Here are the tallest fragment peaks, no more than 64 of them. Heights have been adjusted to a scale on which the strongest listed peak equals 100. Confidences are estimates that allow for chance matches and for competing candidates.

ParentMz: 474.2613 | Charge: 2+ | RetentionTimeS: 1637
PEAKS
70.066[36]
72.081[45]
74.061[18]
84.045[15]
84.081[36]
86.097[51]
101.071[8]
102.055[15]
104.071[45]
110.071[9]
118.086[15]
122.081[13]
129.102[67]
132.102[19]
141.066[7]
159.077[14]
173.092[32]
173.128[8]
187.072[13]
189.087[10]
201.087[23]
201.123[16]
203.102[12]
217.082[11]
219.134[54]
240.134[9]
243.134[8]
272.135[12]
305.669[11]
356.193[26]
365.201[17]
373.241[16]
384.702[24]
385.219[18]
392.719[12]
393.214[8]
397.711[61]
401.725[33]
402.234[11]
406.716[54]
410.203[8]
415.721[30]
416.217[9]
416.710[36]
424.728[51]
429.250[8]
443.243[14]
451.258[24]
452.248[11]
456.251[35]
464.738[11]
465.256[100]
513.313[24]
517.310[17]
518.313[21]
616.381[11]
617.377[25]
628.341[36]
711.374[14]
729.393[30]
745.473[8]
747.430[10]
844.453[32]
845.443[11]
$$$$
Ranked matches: {"RDIKDTTV": "99%"}
Mass error: -0.3 ppm
Intensity explained: 41%
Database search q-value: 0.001
Order not shown by the fragments: R1-D2
Fragment annotation:
72.08: Imm-V
74.06: Imm-T
84.08: Imm-K-NH3
86.10: Imm-L/I
118.09: y(1)
201.12: y(2)-H2O
219.13: y(2)
272.14: b(2)
305.67: b(5)-H2O++
356.19: b(6)-H2O++
365.20: b(6)++
385.22: b(3)
406.72: b(7)-H2O++
415.72: b(7)++
465.26: precursor-H2O++
513.31: b(4)
628.34: b(5)
711.37: b(6)-H2O
729.39: b(6)

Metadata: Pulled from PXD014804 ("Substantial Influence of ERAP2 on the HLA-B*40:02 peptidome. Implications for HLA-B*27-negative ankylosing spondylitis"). The sample comes from Homo sapiens. Sample details: strain: HMy2.C1R transfected with HLA-B*40:02; material: B lymphoblastoid cells; extract: HLA class I-bound peptides (W6/32 immunoaffinity, acid elution). Protease: none. Recorded with HCD fragmentation (instrument: Q Exactive).